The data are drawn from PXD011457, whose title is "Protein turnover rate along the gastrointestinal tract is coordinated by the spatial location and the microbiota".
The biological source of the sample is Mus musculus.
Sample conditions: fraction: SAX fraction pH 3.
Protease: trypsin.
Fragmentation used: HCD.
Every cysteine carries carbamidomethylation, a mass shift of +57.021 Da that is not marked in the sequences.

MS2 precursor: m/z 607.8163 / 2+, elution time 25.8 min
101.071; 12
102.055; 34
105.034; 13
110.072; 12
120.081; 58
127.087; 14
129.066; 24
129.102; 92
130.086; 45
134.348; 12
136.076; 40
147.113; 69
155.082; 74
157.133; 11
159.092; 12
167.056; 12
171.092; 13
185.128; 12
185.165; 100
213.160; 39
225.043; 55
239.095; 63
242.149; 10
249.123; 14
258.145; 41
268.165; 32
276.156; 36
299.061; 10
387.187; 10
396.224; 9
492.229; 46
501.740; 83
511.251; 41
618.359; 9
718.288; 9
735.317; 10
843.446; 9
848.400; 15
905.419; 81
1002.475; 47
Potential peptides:
* LVPGLQDSEEK, 99%
Elemental formula: C52H87N13O20 | Theoretical neutral mass: 1213.6190 Da | Matched intensity: 71% | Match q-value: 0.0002 | Protein's organism: Mus musculus | Residues whose order the peaks leave open: L1-V2, Q6-D7, S8-E9
Peak annotations: imm(Q) (101.071), imm(E) (102.055), internal PG-CO (127.087), y1-H2O (129.102), y1-NH3 (130.086), y1 (147.113), internal PG (155.082), a2 (185.165), b2 (213.160), internal LQ (242.149), y2-H2O (258.145), internal PGL (268.165), y2 (276.156), y3-H2O (387.187), internal PGLQ (396.224), y4 (492.229), y9++ (501.740), internal PGLQD (511.251), y6-NH3 (718.288), y6 (735.317), y7 (848.400), y8 (905.419), y9 (1002.475)